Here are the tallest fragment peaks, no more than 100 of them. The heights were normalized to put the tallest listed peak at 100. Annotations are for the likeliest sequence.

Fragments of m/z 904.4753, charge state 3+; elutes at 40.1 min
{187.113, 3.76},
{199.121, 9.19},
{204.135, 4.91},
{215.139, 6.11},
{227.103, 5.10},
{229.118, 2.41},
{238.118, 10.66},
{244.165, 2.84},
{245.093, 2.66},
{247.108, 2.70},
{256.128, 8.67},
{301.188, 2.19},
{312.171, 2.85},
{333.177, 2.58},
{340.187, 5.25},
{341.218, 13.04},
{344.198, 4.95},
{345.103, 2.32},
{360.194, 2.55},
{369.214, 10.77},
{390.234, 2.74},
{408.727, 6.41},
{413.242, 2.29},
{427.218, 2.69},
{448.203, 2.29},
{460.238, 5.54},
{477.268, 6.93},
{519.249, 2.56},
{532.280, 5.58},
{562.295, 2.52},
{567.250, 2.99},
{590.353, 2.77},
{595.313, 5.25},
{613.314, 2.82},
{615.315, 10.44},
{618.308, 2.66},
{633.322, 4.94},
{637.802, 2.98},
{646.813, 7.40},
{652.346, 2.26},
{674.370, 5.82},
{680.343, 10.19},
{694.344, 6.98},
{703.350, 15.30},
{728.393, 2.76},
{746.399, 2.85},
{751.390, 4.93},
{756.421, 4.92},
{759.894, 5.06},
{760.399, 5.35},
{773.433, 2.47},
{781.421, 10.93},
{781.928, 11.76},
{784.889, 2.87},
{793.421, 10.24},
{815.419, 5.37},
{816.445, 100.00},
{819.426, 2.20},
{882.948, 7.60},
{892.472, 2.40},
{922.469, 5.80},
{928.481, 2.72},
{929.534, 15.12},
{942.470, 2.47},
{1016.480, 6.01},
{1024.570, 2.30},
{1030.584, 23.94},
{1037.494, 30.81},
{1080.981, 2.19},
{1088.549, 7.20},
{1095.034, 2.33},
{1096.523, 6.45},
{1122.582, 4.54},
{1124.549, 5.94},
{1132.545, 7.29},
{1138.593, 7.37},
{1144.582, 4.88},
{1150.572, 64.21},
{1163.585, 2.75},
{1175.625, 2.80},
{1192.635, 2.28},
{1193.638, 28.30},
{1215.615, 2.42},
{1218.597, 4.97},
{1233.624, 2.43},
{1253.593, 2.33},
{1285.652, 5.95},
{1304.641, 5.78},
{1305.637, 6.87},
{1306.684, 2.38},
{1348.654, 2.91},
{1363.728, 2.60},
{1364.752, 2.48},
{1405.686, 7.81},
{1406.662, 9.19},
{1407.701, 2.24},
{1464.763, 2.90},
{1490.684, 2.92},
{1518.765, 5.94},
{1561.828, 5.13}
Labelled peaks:
| m/z | ion |
|---|---|
| 204.135 | y2 |
| 390.234 | y4 |
| 477.268 | y5 |
| 590.353 | y6 |
| 360.194 | y7^2+ |
| 816.445 | y8 |
| 408.727 | y8^2+ |
| 929.534 | y9 |
| 1030.584 | y10 |
| 1193.638 | y11 |
| 1363.728 | y13 |
| 1561.828 | y15 |
| 781.421 | y15^2+ |
| 567.250 | b6 |
| 680.343 | b7 |
| 793.421 | b8 |
| 922.469 | b9 |
| 1037.494 | b10 |
| 519.249 | b10^2+ |
| 1150.572 | b11 |
| 1348.654 | b13 |
| 1405.686 | b14 |
| 703.350 | b14^2+ |
| 1518.765 | b15 |
| 759.894 | b15^2+ |
| 460.238 | y5-17 |
| 1175.625 | y11-18 |
| 1132.545 | b11-18 |
| 615.315 | b12-18^2+ |
| 694.344 | b14-18^2+ |
| 882.948 | b17-18^2+ |
| 1122.582 | a11 |
| 215.139 | internal TI |
| 227.103 | internal PE |
| 229.118 | internal DI |
| 238.118 | internal PTG-18 |
| 256.128 | internal PTG |
| 340.187 | internal IPE |
| 369.214 | internal IPTG |
| 427.218 | internal DIPT |
| 532.280 | internal PTGIY |
| 613.314 | internal PEISSV |
| 633.322 | internal PTGIYT |
| 760.399 | b15^2+ M+1 |
| 781.928 | y15^2+ M+1 |
Likeliest peptide: GEATAHLIEDIPTGIYTIPEISSVGK (confidence 99%)
Molecular formula: C121H195N29O41
Calculated monoisotopic mass: 2710.4065 Da
Error: -0.9 ppm
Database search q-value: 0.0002
Source protein: Soluble pyridine nucleotide transhydrogenase (sthA, Q8X727)
Residues: 336-361
Neutral mass: 2710.404 Da

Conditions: Sampled organism(s): Escherichia coli. For digestion, trypsin was used. Instrument | Q Exactive HF.